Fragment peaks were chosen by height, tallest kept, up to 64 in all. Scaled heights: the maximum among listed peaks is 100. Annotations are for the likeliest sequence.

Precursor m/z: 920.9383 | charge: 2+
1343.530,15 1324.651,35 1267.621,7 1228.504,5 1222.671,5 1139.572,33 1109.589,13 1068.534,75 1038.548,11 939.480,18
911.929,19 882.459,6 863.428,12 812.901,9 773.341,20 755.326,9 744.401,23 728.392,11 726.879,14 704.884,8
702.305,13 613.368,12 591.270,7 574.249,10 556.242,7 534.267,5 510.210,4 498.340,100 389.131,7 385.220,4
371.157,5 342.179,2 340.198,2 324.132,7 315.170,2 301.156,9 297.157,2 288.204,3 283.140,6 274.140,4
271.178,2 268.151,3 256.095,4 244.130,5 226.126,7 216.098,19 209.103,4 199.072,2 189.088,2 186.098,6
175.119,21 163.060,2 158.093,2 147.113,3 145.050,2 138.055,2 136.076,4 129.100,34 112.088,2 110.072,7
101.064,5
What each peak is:
- y1 +R, 175.119
- y2 +L, 288.204
- y4 +PL, 498.340
- y5 +D, 613.368
- y6 +D, 728.392
- y9 +PQD, 1068.534
- y10 +A, 1139.572
- y11 +Q, 1267.621
- y12 +G, 1324.651
- y13++ +K, 726.879
- y15++ +GD, 812.901
- y16++ +T, 863.428
- b4, 389.131
- b6 +KG, 574.249
- b7 +Q, 702.305
- b8 +A, 773.341
- b12, 1228.504
- b13 +D, 1343.530
- y1-NH3, 158.093
- y2-NH3, 271.178
- b2-H2O, 199.072
- b3-H2O, 256.095
- b6-H2O, 556.242
- b8-H2O, 755.326
- a2, 189.088
- prec-H2O++, 911.929
- int(DK), 244.130
- int(QAP), 297.157
- int(KGQA), 385.220
- imm. R-NH3, 112.088
Top hit: DTGDKGQAPQDDDPLLR (0.99)
Modifications: none
Chemical formula: C75H121N23O31
Theoretical neutral mass: 1839.8599 Da
Matched intensity: 66%
Order not shown by the fragments: G3-D4, P9-D11, P14-L15

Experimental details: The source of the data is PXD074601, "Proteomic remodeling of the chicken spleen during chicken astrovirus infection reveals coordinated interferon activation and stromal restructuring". The sample was obtained from Gallus gallus. Experimental condition: strain: specific-pathogen-free White Leghorn; material: spleen; time: 4 days post-infection. enzyme=trypsin. The data come from Q Exactive.